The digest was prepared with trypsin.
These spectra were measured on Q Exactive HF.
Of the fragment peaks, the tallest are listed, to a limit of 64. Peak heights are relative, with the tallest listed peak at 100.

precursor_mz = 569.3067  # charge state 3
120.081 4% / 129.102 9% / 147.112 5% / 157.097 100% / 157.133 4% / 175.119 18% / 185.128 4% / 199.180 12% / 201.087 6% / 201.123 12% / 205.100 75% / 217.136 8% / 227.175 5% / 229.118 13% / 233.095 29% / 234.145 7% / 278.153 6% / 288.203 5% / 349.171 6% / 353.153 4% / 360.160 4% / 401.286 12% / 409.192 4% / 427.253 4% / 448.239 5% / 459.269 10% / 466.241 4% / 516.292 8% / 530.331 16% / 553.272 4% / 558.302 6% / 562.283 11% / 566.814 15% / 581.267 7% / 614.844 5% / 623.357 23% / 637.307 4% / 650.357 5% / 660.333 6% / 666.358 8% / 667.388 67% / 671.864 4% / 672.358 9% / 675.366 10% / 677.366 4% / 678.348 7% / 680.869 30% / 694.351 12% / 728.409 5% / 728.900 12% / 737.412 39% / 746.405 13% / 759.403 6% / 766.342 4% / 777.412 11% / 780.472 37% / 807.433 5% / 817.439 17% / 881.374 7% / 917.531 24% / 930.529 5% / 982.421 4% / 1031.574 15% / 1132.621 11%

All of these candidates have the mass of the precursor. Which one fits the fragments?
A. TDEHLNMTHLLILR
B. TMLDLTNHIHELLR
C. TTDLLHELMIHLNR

Answer: B, TMLDLTNHIHELLR.

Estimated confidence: 99%
What each peak is:
* 175.119 = y(1)
* 288.203 = y(2)
* 401.286 = y(3)
* 530.331 = y(4)
* 667.388 = y(5)
* 780.472 = y(6)
* 917.531 = y(7)
* 459.269 = y(7)++
* 1031.574 = y(8)
* 516.292 = y(8)++
* 1132.621 = y(9)
* 566.814 = y(9)++
* 623.357 = y(10)++
* 680.869 = y(11)++
* 737.412 = y(12)++
* 233.095 = b(2)
* 650.357 = y(5)-NH3
* 558.302 = y(9)-NH3++
* 614.844 = y(10)-NH3++
* 671.864 = y(11)-H2O++
* 672.358 = y(11)-NH3++
* 728.409 = y(12)-H2O++
* 728.900 = y(12)-NH3++
* 205.100 = a(2)
* 199.180 = internal-LL-CO
* 201.123 = internal-LD-CO
* 227.175 = internal-LL
* 229.118 = internal-LD
* 360.160 = internal-MLD
* 466.241 = internal-LTNH
Looks chimeric with: TKEFATVLAALNVDSK, charge 3, m/z 569.65; its peaks: y(1) 147.112, y(2) 234.145, y(3) 349.171, y(4) 448.239, y(5) 562.283, y(6) 675.366, b(6) 678.348, y(7) 746.405, b(7) 777.412, y(8) 817.439, y(9) 930.529